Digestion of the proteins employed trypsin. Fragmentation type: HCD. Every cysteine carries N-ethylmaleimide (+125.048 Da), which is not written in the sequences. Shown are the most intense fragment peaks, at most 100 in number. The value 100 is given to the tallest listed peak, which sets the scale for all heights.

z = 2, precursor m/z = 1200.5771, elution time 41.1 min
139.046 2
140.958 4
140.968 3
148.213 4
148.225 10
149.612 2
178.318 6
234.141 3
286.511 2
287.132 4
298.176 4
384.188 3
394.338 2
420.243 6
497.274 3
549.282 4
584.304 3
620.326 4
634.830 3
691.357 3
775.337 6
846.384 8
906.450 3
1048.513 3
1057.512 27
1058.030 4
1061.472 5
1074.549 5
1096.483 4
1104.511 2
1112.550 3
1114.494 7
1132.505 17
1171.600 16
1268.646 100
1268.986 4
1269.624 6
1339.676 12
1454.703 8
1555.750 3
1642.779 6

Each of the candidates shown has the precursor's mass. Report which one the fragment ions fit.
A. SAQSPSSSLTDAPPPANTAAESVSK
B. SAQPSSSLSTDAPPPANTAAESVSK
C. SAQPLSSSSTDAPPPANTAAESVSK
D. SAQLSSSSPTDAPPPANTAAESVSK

Answer: C
Matched b and y fragment ions: 17 for A, 19 for B, 21 for C and 17 for D.

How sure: 99%
Peak labels: 234.141 is y2, 287.132 is b3, 298.176 is int PLS, 384.188 is b4, 420.243 is y4, 497.274 is b5, 549.282 is y5, 584.304 is b6, 620.326 is y6, 634.830 is y13 2+, 691.357 is y7, 906.450 is y9, 1048.513 is y22-H2O 2+, 1057.512 is y22 2+, 1061.472 is b11, 1074.549 is y11, 1104.511 is a12, 1112.550 is y23-H2O 2+, 1114.494 is b12-H2O, 1132.505 is b12, 1171.600 is y12, 1268.646 is y13, 1339.676 is y14, 1454.703 is y15, 1555.750 is y16, 1642.779 is y17